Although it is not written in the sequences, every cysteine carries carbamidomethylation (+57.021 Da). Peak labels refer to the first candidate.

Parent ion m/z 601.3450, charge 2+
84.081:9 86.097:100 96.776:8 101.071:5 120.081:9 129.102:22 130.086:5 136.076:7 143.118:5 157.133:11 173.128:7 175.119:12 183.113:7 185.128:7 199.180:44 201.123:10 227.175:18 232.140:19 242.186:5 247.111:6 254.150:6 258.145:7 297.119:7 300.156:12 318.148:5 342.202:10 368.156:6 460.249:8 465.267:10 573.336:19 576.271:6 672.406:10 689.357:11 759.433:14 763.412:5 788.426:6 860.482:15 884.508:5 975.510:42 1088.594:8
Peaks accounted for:
ion	m/z
y1 +R	175.119
y2 +G	232.140
y4 +ID	460.249
y5 +I	573.336
y6 +V	672.406
y7 +S	759.433
y8 +T	860.482
y9 +D	975.510
y10 +L	1088.594
b2 +IL	227.175
b3 +D	342.202
a2	199.180
imm(L/I)	86.097
Best hit: ILDTSVIIDGR (confidence 99%)
Mods: none
Formula: C52H92N14O18
Monoisotopic mass: 1200.6714 Da
Error: +3.4 ppm
Intensity explained: 61%
Bonds covered: 9 of 10
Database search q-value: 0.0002
Order not fixed by the main ion series: I8-D9

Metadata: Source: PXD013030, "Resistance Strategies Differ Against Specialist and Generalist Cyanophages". Protease: trypsin. Precursors were fragmented using HCD; instrument: Q Exactive.